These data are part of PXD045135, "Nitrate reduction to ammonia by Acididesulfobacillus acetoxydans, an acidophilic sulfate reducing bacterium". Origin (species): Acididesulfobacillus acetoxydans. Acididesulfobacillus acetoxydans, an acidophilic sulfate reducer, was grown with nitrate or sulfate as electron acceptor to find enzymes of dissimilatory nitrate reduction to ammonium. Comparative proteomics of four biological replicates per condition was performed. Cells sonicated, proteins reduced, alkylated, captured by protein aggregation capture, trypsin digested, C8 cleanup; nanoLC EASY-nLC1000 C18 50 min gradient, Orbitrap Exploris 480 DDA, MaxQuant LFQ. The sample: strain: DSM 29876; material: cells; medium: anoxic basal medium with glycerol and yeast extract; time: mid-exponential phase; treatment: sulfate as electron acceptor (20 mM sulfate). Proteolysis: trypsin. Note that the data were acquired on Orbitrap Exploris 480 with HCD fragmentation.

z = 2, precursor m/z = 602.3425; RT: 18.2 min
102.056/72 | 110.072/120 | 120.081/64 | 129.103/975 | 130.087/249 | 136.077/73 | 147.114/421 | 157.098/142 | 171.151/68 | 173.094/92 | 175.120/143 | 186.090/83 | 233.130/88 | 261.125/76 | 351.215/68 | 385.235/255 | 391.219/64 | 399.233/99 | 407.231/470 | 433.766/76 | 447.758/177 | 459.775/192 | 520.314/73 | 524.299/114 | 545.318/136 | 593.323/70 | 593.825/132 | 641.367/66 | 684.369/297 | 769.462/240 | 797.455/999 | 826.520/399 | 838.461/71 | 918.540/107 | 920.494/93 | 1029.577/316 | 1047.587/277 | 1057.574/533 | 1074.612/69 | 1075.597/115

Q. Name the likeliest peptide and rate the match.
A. GVEIRELPYK [firm, 99%]

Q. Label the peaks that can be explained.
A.
147.11,y1 +K
407.23,y3 +PY
520.31,y4 +L
918.54,y7 +IRE
459.78,y7++
1047.59,y8 +E
524.30,y8++
157.10,b2 +GV
684.37,b6
797.46,b7 +L
399.23,b7++
447.76,b8++ +P
1057.57,b9 +Y
130.09,y1-NH3
1029.58,y8-H2O
129.10,a2
769.46,a7
593.83,parent-NH3++
233.13,int. PY-CO
261.13,int. PY
102.06,imm(E)
136.08,imm(Y)

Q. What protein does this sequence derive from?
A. Probable glycine dehydrogenase (decarboxylating) subunit 1 (gcvPA, A0A8S0WHQ8), residues 175 to 184.

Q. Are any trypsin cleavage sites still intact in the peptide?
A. 1 altogether: after R5.